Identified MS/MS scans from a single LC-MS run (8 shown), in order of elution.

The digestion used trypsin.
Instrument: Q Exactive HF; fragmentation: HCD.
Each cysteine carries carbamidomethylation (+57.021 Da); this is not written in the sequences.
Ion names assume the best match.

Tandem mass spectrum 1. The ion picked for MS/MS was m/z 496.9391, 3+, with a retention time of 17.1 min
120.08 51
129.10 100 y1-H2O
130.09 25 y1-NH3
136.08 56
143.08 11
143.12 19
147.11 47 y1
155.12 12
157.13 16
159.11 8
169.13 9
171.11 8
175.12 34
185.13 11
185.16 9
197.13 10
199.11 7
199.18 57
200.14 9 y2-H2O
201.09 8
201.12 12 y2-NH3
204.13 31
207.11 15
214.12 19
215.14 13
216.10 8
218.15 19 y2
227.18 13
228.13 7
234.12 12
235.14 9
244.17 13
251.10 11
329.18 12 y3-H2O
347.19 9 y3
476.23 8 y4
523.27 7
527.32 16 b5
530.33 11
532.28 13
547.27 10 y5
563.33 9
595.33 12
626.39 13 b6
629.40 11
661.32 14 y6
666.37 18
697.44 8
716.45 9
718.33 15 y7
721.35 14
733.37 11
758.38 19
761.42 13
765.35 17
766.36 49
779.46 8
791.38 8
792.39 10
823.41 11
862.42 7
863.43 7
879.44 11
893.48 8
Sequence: KVLDAVAAGNAEEAK selected as M+3
ID confidence: very strong, 99%
Elemental formula: C63H108N18O23
Calculated monoisotopic mass: 1484.7835 Da
Order taken from the database: K1-A5

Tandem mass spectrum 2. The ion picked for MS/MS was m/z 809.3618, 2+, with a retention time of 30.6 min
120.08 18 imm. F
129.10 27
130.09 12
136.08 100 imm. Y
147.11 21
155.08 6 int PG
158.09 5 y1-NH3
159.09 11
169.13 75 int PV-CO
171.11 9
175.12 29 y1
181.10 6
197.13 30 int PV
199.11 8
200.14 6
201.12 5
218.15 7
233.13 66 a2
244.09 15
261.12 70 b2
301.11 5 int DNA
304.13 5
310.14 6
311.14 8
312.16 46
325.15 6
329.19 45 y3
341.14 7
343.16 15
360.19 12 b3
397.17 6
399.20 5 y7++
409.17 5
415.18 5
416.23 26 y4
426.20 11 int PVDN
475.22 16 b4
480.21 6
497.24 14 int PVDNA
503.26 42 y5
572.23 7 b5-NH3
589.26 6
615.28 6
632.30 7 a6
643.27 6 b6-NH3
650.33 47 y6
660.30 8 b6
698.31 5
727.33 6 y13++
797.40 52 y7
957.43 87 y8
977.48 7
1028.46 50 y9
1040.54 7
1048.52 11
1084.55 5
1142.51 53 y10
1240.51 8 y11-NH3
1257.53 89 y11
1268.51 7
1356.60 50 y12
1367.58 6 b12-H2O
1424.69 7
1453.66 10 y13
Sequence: YPVDNACFFSSPGR selected as M+1
ID confidence: very strong, 99%
Elemental formula: C72H101N19O22S
Calculated monoisotopic mass: 1615.7089 Da
Order taken from the database: P12-G13

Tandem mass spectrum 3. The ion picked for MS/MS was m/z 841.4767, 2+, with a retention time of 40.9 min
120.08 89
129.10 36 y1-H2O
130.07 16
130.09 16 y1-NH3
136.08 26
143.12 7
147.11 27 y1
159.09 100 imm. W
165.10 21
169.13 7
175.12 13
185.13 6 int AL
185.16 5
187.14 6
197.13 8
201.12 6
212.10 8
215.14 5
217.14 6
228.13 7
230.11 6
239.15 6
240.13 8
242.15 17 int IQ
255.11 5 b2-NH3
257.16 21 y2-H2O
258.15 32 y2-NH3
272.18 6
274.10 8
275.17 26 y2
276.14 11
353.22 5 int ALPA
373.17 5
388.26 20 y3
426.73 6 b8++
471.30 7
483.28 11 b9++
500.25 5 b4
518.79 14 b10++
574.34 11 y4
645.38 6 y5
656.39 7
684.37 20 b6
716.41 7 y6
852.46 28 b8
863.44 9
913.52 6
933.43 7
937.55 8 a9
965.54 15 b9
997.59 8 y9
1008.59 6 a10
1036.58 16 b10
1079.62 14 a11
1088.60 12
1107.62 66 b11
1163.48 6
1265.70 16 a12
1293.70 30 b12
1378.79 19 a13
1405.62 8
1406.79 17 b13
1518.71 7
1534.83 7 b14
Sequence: DRVEALPAIAAWIQK selected as M+1
ID confidence: very strong, 99%
Elemental formula: C77H125N21O21
Calculated monoisotopic mass: 1679.9359 Da
Source protein: Hematopoietic prostaglandin D synthase (HPGDS, O73888)
Order taken from the database: D1-E4, A5-L6, P7-A8

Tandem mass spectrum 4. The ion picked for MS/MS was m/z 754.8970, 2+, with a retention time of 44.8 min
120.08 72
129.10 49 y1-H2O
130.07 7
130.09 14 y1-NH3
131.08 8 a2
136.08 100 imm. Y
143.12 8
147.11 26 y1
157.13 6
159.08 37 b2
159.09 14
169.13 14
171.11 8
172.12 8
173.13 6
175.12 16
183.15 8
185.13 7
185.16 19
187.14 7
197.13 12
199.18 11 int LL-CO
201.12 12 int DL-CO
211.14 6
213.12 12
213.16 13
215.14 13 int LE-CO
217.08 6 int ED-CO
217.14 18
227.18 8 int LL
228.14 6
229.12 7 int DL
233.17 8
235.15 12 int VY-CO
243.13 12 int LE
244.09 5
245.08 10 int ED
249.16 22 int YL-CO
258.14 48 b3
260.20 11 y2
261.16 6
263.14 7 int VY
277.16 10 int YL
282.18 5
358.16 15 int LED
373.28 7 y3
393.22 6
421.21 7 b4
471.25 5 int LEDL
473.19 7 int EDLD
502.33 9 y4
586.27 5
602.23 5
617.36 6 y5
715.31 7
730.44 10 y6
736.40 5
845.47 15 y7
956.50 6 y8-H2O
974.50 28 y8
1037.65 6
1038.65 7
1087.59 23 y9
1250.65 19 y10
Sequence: TGVYLEDLDELLK selected as M+1
ID confidence: very strong, 99%
Elemental formula: C68H110N14O24
Calculated monoisotopic mass: 1506.7817 Da
Order taken from the database: T1-G2

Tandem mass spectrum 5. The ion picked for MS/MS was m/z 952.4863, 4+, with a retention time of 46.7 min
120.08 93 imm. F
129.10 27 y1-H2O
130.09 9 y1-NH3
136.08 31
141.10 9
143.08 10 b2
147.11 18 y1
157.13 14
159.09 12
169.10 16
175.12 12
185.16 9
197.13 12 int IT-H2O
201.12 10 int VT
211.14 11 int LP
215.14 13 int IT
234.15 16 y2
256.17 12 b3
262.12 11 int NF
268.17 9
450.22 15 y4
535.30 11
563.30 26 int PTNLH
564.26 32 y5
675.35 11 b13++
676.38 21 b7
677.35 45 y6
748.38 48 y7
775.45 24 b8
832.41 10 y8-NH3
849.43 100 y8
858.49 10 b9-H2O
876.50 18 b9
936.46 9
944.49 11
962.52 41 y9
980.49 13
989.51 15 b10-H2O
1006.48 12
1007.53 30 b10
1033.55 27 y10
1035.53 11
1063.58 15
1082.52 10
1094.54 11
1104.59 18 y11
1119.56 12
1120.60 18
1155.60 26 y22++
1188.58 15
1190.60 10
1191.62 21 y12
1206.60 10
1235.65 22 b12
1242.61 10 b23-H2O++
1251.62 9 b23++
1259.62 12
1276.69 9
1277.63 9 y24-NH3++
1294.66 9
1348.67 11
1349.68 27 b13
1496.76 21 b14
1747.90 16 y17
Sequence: AALPSHVVTMLDNFPTNLHPMSQLSAAITALNSESK selected as M+1
ID confidence: very strong, 99%
Elemental formula: C166H269N45O53S2
Calculated monoisotopic mass: 3804.9179 Da
Source protein: Citrate synthase (CS, A0A8V1A0Y3)
Order taken from the database: P4-V7, L11-D12, P15-H19, P20-Q23, S33-E34

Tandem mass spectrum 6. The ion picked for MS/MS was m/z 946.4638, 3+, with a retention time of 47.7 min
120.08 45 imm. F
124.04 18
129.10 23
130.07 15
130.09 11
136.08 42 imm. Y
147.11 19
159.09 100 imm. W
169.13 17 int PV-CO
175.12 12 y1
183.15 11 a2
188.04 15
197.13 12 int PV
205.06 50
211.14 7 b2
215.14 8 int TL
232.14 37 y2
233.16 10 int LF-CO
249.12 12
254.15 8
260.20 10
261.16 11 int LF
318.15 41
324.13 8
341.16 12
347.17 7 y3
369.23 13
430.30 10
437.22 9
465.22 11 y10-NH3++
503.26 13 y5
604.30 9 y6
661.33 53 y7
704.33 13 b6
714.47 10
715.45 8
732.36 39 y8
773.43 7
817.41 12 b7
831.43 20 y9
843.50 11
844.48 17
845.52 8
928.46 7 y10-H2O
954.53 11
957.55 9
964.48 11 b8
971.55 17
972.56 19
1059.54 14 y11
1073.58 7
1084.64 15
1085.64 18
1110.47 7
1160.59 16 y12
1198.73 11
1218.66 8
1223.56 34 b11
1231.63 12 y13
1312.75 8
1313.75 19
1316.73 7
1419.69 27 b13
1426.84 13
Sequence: IPSYNELFSGDPVWATLDVAGTGVDGR selected as M+1
ID confidence: very strong, 99%
Elemental formula: C127H190N32O42
Calculated monoisotopic mass: 2835.3715 Da
Order taken from the database: I1-P2, S3-E6, S9-D11, P12-V13, L17-D18, G23-V24

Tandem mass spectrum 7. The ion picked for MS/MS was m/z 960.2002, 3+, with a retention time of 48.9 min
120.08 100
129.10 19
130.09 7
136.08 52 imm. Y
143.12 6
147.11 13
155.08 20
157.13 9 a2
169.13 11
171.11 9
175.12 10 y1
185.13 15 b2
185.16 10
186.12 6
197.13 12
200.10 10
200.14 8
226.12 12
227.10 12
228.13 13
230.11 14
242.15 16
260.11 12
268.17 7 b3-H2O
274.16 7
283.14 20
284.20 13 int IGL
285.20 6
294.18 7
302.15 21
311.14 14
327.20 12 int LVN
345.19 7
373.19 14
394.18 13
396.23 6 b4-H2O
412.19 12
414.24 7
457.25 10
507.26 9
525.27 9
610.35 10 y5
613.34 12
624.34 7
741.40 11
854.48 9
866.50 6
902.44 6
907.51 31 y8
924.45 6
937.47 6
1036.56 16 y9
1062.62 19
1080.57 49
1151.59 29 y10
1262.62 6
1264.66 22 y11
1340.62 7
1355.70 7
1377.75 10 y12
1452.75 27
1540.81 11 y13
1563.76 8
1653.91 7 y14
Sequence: LATQIGSQLVNVLYILDEPSIGLHQR selected as M+1
ID confidence: strong, 90%
Elemental formula: C129H213N35O39
Calculated monoisotopic mass: 2876.5760 Da
Order taken from the database: L1-A2, T3-V12, P19-I21, G22-Q25

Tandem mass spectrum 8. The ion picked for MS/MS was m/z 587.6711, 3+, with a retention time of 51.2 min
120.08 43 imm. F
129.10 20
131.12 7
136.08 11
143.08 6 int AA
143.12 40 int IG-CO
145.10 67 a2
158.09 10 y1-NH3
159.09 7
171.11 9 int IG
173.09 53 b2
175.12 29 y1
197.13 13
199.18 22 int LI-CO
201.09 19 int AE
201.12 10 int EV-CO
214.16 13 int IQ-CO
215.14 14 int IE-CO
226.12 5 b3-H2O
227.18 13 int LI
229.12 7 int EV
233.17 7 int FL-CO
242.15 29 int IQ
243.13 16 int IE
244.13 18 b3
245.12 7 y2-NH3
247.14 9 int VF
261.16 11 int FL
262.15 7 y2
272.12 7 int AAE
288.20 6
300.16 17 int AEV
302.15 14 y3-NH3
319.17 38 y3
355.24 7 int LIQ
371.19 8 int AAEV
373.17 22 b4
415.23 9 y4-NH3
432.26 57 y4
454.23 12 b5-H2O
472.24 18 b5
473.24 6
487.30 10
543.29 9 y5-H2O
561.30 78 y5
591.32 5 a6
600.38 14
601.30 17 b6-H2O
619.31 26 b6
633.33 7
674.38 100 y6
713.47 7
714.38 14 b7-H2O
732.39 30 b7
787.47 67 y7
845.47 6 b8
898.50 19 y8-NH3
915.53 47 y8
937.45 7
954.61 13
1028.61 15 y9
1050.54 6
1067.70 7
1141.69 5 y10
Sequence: TAAEVFLIQIIEIGSR selected as M+1
ID confidence: very strong, 99%
Elemental formula: C80H134N20O24
Calculated monoisotopic mass: 1758.9880 Da
Source protein: Chloride channel accessory 2 (CLCA2, A0A8V0ZUE2)
Order taken from the database: T1-A2